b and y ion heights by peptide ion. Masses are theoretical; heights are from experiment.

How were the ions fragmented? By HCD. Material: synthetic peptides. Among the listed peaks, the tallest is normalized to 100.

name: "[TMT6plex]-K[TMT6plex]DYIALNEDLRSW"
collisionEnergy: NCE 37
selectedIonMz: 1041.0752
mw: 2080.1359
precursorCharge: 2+
mz_array: [205.097,292.129,448.230,561.314,581.865,587.428,638.887,676.341,702.455,760.922,817.464,865.518,895.514,919.427,978.602,1049.640,1103.548,1379.695,1494.722,1520.836]
intensity_array: [5,8,4,100,6,13,8,8,35,28,5,10,13,5,12,12,6,9,4,10]
ion: ["y1","y2","y3","y4","b6++","b1","b7++","y5","b2","b9++","b10++","b3","b11++","y7","b4","b5","y9","y11","y12","b9"]

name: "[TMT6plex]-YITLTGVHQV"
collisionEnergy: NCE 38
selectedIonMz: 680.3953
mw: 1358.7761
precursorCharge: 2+
mz_array: [118.086,246.145,383.204,393.234,506.318,557.827,607.365,621.856,640.341,720.449,821.497,854.473,878.518,977.587,1114.646]
intensity_array: [3,9,30,29,26,14,36,11,2,28,22,1,100,60,3]
ion: ["y1","y2","y3","b1","b2","b8++","b3","b9++","y6","b4","b5","y8","b6","b7","b8"]

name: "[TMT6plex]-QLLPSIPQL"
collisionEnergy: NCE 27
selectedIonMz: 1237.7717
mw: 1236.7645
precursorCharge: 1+
mz_array: [357.213,358.229,470.297,471.313,584.397,654.382,681.450,767.466,768.482,881.566,1106.677]
intensity_array: [16,6,1,18,85,15,2,4,20,100,4]
ion: ["y3","b1","y4","b2","b3","y6","b4","y7","b5","b6","b8"]